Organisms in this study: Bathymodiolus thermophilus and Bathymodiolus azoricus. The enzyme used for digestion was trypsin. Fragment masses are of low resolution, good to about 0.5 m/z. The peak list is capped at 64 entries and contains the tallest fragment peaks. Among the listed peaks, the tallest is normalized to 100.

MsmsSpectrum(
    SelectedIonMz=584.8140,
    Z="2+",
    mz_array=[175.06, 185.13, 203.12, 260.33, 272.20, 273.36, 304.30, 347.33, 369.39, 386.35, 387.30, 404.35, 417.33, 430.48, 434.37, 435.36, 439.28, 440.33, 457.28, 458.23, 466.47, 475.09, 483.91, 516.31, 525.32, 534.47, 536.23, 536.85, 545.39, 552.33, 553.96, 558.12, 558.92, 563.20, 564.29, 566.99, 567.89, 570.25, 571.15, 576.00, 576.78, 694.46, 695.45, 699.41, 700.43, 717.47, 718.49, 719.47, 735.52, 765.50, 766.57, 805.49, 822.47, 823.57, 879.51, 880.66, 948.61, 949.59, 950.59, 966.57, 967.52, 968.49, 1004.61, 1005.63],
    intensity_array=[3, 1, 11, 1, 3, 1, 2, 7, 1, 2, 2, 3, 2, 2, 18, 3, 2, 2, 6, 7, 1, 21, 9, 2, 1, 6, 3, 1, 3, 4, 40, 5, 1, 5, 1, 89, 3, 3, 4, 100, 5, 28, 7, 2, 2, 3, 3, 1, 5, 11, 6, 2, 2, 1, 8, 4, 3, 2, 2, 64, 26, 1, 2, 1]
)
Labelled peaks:
175.06 a2+
203.12 b2+
272.20 b3-H2O+
347.33 y3+
404.35 b4+
417.33 y4-NH3+
434.37 y4+
435.36 y4+ M+1
457.28 b5-H2O+
458.23 b5-NH3+
475.09 y9-H2O++ or b5+
483.91 y9++
534.47 y10++
570.25 b6-H2O+
576.00 parent-H2O++
694.46 y6+
695.45 y6+ M+1
717.47 b7-H2O+
735.52 b7+
765.50 y7+
766.57 y7+ M+1
805.49 b8-NH3+
822.47 b8+
823.57 b8+ M+1
879.51 y8+
880.66 y8+ M+1
948.61 y9-H2O+
966.57 y9+
967.52 y9+ M+1
1004.61 b10-H2O+
1005.63 b10-H2O+ M+1
Potential peptides:
1. TTSNALFSSIK	99%
Modifications: none
Molecular formula: C51H85N13O18
Explained intensity: 65%
Bond coverage: 7 of 10
Order not shown by the fragments: L6-F7, S9-K11